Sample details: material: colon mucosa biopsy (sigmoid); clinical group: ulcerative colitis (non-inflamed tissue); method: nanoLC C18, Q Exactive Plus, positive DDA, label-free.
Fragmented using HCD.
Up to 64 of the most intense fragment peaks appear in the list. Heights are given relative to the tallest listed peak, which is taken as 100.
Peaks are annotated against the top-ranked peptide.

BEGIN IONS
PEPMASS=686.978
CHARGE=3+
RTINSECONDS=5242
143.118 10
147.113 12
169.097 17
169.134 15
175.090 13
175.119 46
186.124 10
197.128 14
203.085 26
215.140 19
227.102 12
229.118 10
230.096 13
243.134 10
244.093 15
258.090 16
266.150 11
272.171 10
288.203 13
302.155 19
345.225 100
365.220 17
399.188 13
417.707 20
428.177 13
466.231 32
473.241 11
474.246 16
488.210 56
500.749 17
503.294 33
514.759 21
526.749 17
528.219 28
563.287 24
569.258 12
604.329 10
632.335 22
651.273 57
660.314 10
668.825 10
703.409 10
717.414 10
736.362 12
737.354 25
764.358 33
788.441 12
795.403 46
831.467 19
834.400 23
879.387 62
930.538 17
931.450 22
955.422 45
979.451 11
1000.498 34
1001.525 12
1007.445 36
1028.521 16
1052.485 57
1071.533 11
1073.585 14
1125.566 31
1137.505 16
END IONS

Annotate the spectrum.
175.119 → y1
503.294 → y4
632.335 → y5
795.403 → y6
955.422 → y7
1052.485 → y8
526.749 → y8++
488.210 → b4
651.273 → b5
764.358 → b6
879.387 → b7
1007.445 → b8
736.362 → a6
979.451 → a8

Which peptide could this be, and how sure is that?
RTDDYLDQPC(cam)YETINR (confidence 99%)

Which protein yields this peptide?
Rab GDP dissociation inhibitor beta (GDI2, P50395), residues 193 to 208.

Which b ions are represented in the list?
b4, b5, b6, b7 and b8.

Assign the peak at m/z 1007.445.
It is b8 at m/z 1007.445: the first 8 residues (RTDDYLDQ), charge 1+.